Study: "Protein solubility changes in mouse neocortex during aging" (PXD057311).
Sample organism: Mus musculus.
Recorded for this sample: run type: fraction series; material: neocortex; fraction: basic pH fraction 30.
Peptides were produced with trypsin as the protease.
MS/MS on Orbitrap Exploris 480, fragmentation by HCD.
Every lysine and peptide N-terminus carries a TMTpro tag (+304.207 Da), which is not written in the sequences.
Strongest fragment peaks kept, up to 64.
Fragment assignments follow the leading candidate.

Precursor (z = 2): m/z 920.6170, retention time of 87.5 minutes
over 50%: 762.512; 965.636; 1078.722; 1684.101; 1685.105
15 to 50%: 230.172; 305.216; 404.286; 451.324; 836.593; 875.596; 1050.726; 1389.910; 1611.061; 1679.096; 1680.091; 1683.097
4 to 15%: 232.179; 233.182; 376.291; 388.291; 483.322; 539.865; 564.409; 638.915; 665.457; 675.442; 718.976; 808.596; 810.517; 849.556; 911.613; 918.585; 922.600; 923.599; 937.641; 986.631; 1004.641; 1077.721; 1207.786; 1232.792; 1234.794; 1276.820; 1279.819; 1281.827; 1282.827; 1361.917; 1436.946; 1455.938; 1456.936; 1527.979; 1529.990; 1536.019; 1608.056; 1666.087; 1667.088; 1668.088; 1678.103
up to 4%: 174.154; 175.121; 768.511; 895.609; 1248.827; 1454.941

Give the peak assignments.
451.324 = y1 +K; 564.409 = y2 +L; 665.457 = y3 +T; 762.512 = y4 +P; 875.596 = y5 +L; 1004.641 = y6 +E; 1436.946 = y7 +K; 718.976 = y7²⁺; 404.286 = b1 +V; 836.593 = b2 +K; 965.636 = b3 +E; 1078.722 = b4 +L; 539.865 = b4²⁺; 1276.820 = b6 +PT; 638.915 = b6²⁺; 1389.910 = b7 +L; 986.631 = y6-H2O; 376.291 = a1; 808.596 = a2; 937.641 = a3; 1050.726 = a4; 1248.827 = a6; 1361.917 = a7; 911.613 = parent-H2O²⁺; 675.442 = internal KEL; 305.216 = tag ion

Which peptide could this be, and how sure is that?
VKELPTLK
Confidence: 0.99

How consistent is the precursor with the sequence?
Theoretical m/z = 920.6080, thus error = +9.7 ppm.

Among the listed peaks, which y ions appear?
y1, y2, y3, y4, y5, y6 and y7.

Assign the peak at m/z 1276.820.
The ion b6 gives the peak at m/z 1276.820; it corresponds to the first 6 residues (VKELPT), charge 1+.